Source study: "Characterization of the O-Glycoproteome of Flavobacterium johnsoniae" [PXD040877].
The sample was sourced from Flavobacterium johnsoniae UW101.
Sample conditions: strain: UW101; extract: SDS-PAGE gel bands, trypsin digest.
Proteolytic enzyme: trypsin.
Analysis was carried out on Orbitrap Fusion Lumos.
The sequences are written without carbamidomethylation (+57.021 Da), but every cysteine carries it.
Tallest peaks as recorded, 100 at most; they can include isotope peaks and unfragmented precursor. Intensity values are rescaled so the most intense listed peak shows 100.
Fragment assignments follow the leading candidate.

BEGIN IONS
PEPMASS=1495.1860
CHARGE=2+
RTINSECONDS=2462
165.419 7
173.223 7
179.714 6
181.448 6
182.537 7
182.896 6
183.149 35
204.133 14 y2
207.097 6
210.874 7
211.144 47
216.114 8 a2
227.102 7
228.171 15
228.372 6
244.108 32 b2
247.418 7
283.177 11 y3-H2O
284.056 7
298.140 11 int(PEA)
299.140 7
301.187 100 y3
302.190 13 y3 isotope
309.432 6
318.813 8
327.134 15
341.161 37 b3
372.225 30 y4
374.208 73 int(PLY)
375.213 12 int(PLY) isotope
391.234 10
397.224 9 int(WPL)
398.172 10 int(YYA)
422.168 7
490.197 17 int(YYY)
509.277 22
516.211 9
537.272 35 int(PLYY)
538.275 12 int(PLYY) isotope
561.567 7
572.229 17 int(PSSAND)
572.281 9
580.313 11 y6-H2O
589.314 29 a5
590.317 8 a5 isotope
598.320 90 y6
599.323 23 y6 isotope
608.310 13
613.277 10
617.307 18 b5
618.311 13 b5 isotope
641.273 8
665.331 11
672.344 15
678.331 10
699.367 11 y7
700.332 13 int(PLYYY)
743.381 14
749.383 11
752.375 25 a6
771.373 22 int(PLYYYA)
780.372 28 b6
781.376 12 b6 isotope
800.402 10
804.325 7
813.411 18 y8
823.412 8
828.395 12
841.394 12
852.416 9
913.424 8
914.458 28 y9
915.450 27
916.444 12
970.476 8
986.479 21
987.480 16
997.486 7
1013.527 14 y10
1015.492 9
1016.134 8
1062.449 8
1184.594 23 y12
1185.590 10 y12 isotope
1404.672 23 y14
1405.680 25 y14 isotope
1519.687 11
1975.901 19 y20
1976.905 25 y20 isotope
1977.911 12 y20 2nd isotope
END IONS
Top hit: GWPLYYYAPSSANDGYGNVTNTPEAPGK (near certain, 99%)
Modifications: none; Molecular formula: C136H189N33O44; Calculated mass: 2988.3566 Da; Mass error: +0.3 ppm; Species: Flavobacterium johnsoniae; Observed mass: 2988.357 Da